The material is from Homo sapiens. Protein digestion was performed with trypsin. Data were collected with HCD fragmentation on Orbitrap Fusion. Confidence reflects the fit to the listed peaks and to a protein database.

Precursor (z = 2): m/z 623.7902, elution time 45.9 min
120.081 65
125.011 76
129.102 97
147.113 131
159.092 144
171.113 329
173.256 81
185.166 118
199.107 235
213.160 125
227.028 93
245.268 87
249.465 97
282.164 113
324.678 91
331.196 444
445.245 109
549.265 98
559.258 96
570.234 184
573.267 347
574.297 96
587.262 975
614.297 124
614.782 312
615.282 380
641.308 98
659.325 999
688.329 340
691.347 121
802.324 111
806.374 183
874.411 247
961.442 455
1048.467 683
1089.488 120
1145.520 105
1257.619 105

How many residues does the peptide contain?
A total of 11 residues.

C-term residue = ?
Lysine, symbol K.

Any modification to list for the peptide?
No modification to report.

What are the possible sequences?
TPSSWNENPSK
Confidence: confident, 99%

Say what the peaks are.
129.102	y1-H2O
147.113	y1
159.092	immonium W
171.113	a2
199.107	b2
331.196	y3
445.245	y4
559.258	b5
573.267	y10++
614.782	prec-H2O++
615.282	prec-NH3++
688.329	y6
802.324	b7
874.411	y7
961.442	y8
1048.467	y9
1145.520	y10

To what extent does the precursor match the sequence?
The deviation from the calculated m/z of 623.7886 is +2.6 ppm.

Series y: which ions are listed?
y1, y3, y4, y6, y7, y8, y9 and y10.

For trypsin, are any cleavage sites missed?
No site was missed.